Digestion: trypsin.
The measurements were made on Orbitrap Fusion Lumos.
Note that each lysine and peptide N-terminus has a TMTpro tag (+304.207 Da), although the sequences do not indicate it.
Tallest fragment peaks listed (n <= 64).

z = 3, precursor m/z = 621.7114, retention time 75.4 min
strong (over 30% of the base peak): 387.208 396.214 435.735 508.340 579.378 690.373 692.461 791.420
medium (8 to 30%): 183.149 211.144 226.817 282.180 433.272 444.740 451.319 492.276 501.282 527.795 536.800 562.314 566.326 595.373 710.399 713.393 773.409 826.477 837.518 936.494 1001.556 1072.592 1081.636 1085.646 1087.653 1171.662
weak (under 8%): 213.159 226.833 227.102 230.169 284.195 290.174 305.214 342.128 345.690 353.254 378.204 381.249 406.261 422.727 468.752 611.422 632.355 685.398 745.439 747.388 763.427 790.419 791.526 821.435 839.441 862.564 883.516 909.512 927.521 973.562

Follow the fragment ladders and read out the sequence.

Neutral mass 1862.112 Da (precursor m/z 621.7114, 3+).

From a start of water plus a proton (19.018), the y ions read from the C-terminal end:
y1 451.319: +432.301 = K(+304.21)
y2 508.340: +57.021 = G
y3 579.378: +71.038 = A
y4 692.461: +113.083 = L/I
y5 791.526: +99.065 = V
y6 862.564: +71.038 = A
From the last y ion up to MH+: 1000.56 = an unread stretch

Beginning at a proton (1.007), read the b ions from the N-terminus:
b1 433.272: +432.265 = Q with the terminal +304.21
b2 562.314: +129.042 = E
b3 690.373: +128.059 = Q
b4 791.420: +101.047 = T
b6 1001.556: +210.136 = a gap, perhaps L/I + P
b7 1072.592: +71.036 = A
b8 1171.662: +99.070 = V

From these steps alone: QEQT{210.136}AVLAGK. L is written for L/I.

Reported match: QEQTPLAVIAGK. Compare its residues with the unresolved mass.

210.136 Da is PL, whose residues add up to 210.137.
The peptide's calculated mass is 1862.112 Da.

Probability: 0.99
Peak labels:
m/z 183.149: internal PL-28
m/z 211.144: internal PL
m/z 213.159: internal VI
m/z 282.180: internal PLA
m/z 284.195: internal LAV
m/z 305.214: cleaved tag
m/z 381.249: internal PLAV
m/z 433.272: b1
m/z 451.319: y1
m/z 508.340: y2
m/z 562.314: b2
m/z 579.378: y3
m/z 690.373: b3
m/z 692.461: y4
m/z 763.427: a4
m/z 773.409: b4-18
m/z 791.420: b4
m/z 791.526: y5
m/z 862.564: y6
m/z 973.562: a6
m/z 1001.556: b6
m/z 1072.592: b7
m/z 1171.662: b8
Looks chimeric with: GFGFITPEDGSK [z=3] - b3 566.326, y3 595.373, y4 710.399, b4 713.393, b5 826.477, y5 839.441, b6 927.521, y6 936.494